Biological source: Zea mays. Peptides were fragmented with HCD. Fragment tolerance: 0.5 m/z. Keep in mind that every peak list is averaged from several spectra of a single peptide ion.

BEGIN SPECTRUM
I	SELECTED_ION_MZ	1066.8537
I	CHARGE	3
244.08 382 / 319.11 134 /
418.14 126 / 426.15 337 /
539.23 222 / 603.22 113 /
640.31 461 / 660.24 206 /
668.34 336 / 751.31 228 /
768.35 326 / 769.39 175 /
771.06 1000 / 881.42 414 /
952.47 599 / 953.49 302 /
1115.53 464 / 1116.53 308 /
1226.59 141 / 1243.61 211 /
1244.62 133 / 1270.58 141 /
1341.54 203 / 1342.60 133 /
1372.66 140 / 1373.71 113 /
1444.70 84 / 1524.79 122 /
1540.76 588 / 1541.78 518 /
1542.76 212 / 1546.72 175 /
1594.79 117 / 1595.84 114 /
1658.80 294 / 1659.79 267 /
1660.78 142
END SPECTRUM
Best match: GFNVLHPM(ox)GWDAFGLPAEQYAIQTGTHPK 0.60; else GFNVLHPMGW(ox)DAFGLPAEQYAIQTGTHPK 0.35
The fragments leave the site open.
Identified fragments, assuming the first:
m/z 244.08: y2
m/z 319.11: b3
m/z 418.14: b4
m/z 539.23: y5
m/z 640.31: y6
m/z 668.34: b6
m/z 751.31: y7-NH3
m/z 768.35: y7
m/z 769.39: y7 isotope
m/z 771.06: y14^2+
m/z 881.42: y8
m/z 952.47: y9
m/z 953.49: y9 isotope
m/z 1115.53: y10
m/z 1116.53: y10 isotope
m/z 1226.59: y11-NH3
m/z 1243.61: y11
m/z 1244.62: y11 isotope
m/z 1270.58: b11
m/z 1341.54: b12
m/z 1342.60: b12 isotope
m/z 1372.66: y12
m/z 1373.71: y12 isotope
m/z 1540.76: y14
m/z 1541.78: y14 isotope
m/z 1658.80: b15
m/z 1659.79: b15 isotope